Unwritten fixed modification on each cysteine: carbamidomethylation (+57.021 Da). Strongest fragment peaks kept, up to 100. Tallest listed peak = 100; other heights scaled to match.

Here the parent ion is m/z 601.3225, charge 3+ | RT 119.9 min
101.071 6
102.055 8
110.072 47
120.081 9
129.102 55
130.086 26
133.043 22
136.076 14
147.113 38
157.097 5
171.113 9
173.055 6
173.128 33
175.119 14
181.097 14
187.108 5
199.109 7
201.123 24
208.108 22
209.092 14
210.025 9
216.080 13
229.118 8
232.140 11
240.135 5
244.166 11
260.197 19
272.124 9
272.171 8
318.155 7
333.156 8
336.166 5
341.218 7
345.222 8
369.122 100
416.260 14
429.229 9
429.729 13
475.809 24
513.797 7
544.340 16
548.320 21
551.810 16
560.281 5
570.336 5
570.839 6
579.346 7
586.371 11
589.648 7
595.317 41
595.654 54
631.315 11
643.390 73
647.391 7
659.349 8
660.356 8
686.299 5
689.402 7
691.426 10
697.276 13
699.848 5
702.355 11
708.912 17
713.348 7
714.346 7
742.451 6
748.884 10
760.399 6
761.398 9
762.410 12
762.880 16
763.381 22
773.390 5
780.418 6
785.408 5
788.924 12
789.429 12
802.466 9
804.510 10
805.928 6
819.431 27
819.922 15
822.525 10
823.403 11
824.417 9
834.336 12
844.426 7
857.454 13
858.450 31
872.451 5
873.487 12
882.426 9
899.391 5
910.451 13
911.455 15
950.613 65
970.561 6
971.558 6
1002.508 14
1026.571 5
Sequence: QPCMPTHPQRPLVLK
Estimated probability: 99%
Molecular formula: C79H132N24O20S2 | Monoisotopic mass: 1800.9491 Da | Mass error: -1.9 ppm | Bond coverage: 7 of 14
Fragment matches: y(1)+ +K (147.113), y(2)+ +L (260.197), y(8)+ (950.613), y(8)++ (475.809), y(9)++ +H (544.340), y(11)++ +PT (643.390), y(12)++ +M (708.912), y(13)++ +C (788.924), y(1)-H2O+ (129.102), y(1)-NH3+ (130.086), y(13)-NH3++ (780.418), b(2)-H2O+ (208.108), b(2)-NH3+ (209.092), b(3)-NH3+ (369.122), b(6)-H2O+ (697.276), b(7)-H2O+ (834.336), b(12)-H2O++ (713.348), b(13)-H2O++ (762.880), b(14)-H2O++ (819.431), b(14)-NH3++ (819.922), a(1)+ (101.071), p-H2O+++ (595.317), p-NH3+++ (595.654), internal PT-CO (171.113), internal PT-H2O (181.097), internal PT (199.109), internal PTH-H2O (318.155), internal PTH (336.166), internal PQRPLV (691.426), H immonium (110.072), C(cam) immonium (133.043), b(13)-H2O++ 13C (763.381), y(13)++ 13C (789.429)

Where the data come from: organism=Homo sapiens. Conditions of this sample: material: cell line; strain: PEO1. Cleaved with trypsin. Fragment ions were generated by HCD.